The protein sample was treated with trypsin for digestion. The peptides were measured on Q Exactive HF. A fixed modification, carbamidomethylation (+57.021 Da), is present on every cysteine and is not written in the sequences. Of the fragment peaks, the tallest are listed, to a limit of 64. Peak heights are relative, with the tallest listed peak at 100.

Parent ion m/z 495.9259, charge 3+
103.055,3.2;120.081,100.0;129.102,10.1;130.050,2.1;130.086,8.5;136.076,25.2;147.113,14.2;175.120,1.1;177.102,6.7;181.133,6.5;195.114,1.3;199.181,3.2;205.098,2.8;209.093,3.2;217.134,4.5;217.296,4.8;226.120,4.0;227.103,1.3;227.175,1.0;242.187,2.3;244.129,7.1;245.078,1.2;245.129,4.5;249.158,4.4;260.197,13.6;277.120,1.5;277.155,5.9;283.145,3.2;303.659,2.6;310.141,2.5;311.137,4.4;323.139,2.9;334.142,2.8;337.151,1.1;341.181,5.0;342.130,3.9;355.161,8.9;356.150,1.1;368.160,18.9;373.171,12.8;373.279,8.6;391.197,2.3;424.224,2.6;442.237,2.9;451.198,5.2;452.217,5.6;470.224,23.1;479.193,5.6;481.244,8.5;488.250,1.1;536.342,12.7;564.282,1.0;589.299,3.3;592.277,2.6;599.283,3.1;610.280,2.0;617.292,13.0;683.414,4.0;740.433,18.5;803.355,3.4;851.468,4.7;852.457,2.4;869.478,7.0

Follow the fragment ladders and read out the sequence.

Precursor m/z 495.9259 at 3+ works out to 1484.756 Da neutral mass.

From a start of water plus a proton (19.018), the y ions read from the C-terminal end:
y1 147.113: +128.095 = K
y2 260.197: +113.084 = L/I
y3 373.279: +113.082 = L/I
y4 536.342: +163.063 = Y
y5 683.414: +147.072 = F
y6 740.433: +57.019 = G
y7 869.478: +129.045 = E
The whole peptide (MH+) lies 616.29 above the last y ion, matching an open gap

Series: b; read from: N-terminus; start: a proton (1.007):
b2 244.129: +243.122 = a gap that fits D + K, or R + S (order open)
b3 373.171: +129.042 = E
b4 470.224: +97.053 = P
b5 617.292: +147.068 = F
b? 803.355: +186.063 = a gap that fits W, or A + D, or E + G (order open)

Result: [243.122 Da]EPFEGFYLLK, incomplete where a mass is shown. L stands for leucine or isoleucine, which have the same mass.

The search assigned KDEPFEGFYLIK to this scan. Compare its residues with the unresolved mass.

- KD: calculated 243.122, observed 243.122
The whole peptide comes to 1484.755 Da, against 1484.756 measured.

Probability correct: 99%
Assignments: imm(F) at 120.08; imm(Y) at 136.08; b4 at 470.22; internal GFY at 368.16; y6 at 740.43; y1 at 147.11; y2 at 260.20; b5 at 617.29; b3 at 373.17; y4 at 536.34; y1-18 at 129.10; b3-18 at 355.16; y3 at 373.28; internal GFYL at 481.24; y1-17 at 130.09; b2 at 244.13; y7 at 869.48; internal GF-28 at 177.10; internal YL at 277.16; b4-18 at 452.22; y7-18 at 851.47; internal PF at 245.13; internal PF-28 at 217.13; internal YL-28 at 249.16; internal FY at 311.14; y5 at 683.41; b2-18 at 226.12; internal DEP at 342.13; b7 at 803.36; a5 at 589.30; internal FY-28 at 283.15; internal LI-28 at 199.18; b5-18 at 599.28; internal FEG at 334.14; internal GF at 205.10; internal FYL at 424.22; y7-17 at 852.46; y2-18 at 242.19; internal FE at 277.12; b2-17 at 227.10; internal DE at 245.08; internal LI at 227.18